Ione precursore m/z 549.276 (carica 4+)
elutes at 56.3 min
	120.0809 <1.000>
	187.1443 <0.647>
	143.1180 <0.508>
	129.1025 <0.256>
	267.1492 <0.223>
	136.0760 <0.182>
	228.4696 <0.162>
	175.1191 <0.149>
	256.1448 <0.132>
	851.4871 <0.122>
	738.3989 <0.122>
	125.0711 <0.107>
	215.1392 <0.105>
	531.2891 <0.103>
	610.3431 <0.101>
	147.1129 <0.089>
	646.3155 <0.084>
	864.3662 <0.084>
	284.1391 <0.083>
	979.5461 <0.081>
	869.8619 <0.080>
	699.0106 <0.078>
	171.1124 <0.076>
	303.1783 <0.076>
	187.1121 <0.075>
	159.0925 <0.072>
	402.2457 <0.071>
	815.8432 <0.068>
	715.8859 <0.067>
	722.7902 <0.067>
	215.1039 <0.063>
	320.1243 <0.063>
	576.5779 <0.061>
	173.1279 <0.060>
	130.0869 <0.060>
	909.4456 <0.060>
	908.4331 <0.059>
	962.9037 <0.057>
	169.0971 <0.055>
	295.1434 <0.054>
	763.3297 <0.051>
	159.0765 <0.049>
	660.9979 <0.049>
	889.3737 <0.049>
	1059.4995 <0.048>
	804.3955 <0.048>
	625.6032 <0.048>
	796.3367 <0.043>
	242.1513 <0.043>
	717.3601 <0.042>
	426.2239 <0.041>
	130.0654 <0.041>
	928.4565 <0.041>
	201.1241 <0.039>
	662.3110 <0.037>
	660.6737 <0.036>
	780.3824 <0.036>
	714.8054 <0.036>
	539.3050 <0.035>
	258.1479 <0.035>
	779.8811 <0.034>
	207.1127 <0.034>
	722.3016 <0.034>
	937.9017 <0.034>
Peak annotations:
y_1 +K: 147.11
y_7: 908.43
y_16^3: 660.67
y_17^3 +D: 699.01
b_2 +VD: 215.10
y_1-H2O: 129.10
y_1-NH3: 130.09
b_8-NH3: 909.45
a_3: 258.15
imm. F: 120.08
ID: VDAENRLQTMKEELDFQK, probability 60%
Observed mass: 2193.075 Da
Probable second peptide in the scan: TIYSSLQLQALNHR [z=3] - y_1 175.12, b_2 215.14, y_3 426.22, y_4 539.31, y_5 610.34, y_6 738.40, y_7 851.49, y_8 979.55

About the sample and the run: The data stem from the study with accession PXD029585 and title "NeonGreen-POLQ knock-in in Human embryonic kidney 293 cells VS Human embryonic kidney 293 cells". The sample was prepared from Homo sapiens. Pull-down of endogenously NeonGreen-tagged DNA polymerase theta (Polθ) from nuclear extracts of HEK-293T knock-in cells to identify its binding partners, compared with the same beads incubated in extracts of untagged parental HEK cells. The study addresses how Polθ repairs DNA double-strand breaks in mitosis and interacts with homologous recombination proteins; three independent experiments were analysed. Nuclear extracts (5 mg) immunoprecipitated with mNeonGreen-Trap magnetic agarose beads, on-bead trypsin/LysC digestion, C18 StageTip desalting; label-free nanoLC-MS/MS on Orbitrap Exploris 480. Sample details: strain: HEK-293T; material: nuclear extract; extract: mNeonGreen-Trap immunoprecipitation. Protein digestion was performed with trypsin. Data were collected with HCD fragmentation on Orbitrap Exploris 480.